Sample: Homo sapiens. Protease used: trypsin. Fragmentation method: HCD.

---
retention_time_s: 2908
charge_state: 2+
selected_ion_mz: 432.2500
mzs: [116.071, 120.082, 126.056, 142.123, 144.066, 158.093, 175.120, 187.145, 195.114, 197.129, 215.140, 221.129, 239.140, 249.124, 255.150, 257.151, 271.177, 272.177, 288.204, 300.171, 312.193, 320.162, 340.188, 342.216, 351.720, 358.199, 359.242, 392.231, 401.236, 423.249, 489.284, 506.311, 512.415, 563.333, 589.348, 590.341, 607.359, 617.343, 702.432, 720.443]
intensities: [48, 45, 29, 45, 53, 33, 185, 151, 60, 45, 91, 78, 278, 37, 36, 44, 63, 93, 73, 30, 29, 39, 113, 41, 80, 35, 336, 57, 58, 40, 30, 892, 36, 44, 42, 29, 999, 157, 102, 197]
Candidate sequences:
1. [Acetyl]-TLTFALR (confidence 90%)
PTMs: acetylation on the N-terminus
Formula: C40H66N10O11
Theoretical neutral mass: 862.4913 Da
Explained intensity: 86%
Bonds covered: 6 of 6
Protein match: m7GpppX diphosphatase (DCPS, Q96C86)
Order taken from the database: none
Identified fragments: 175.120 y1; 288.204 y2; 359.242 y3; 506.311 y4; 607.359 y5; 720.443 y6; 144.066 b1; 257.151 b2; 358.199 b3; 158.093 y1-NH3; 271.177 y2-NH3; 342.216 y3-NH3; 489.284 y4-NH3; 589.348 y5-H2O; 702.432 y6-H2O; 351.720 y6-H2O(2+); 239.140 b2-H2O; 340.188 b3-H2O; 116.071 a1; 423.249 prec-H2O(2+); 187.145 int LT-CO; 197.129 int LT-H2O; 215.140 int LT; 221.129 int TF-CO; 249.124 int TF; 320.162 int TFA; 120.082 immonium F